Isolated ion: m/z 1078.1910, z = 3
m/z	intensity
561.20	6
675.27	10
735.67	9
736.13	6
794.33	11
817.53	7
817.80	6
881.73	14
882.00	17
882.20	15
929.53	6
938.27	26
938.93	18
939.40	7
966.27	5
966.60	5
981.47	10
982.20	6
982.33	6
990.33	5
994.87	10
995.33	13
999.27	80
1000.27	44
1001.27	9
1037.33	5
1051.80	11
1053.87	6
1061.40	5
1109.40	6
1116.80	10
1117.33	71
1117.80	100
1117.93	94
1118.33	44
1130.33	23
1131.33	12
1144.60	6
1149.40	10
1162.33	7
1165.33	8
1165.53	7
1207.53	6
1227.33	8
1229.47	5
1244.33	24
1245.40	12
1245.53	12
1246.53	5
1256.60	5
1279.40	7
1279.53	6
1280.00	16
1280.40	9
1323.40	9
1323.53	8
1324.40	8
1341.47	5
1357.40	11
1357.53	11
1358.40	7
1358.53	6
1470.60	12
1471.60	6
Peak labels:
mz,ion
1117.80,b15(2+)
999.27,y8
1000.27,y8 isotope
938.27,b12(2+)
1244.33,y10
1130.33,y9
1280.00,b18(2+)
881.73,y14(2+) or b11(2+)
995.33,b13(2+)
1245.40,y10 isotope
1131.33,y9 isotope
1470.60,y12 or b9
1051.80,b14(2+)
794.33,b3
1357.53,y11
675.27,y5
735.67,b9(2+) or y12(2+)
1323.40,b8
1165.33,b6
1227.33,y10-NH3
1162.33,y19(2+)
1358.40,y11 isotope
561.20,y4
1037.33,b5
Proposed peptides:
- (tmtpro)-FNK(succ)DQQSAFYEILNMPNLNEEQR (confidence 0.85)
Chemical formula: C135[13C]7H215N35[15N]2O47S
Theoretical neutral mass: 3231.5467 Da

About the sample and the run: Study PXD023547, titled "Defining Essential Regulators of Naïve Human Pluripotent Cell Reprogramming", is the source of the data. The sample comes from Homo sapiens. Cleavage enzyme: trypsin. The spectra come from Orbitrap Fusion Lumos, and fragmentation was by CID. Fragment tolerance: 0.5 m/z.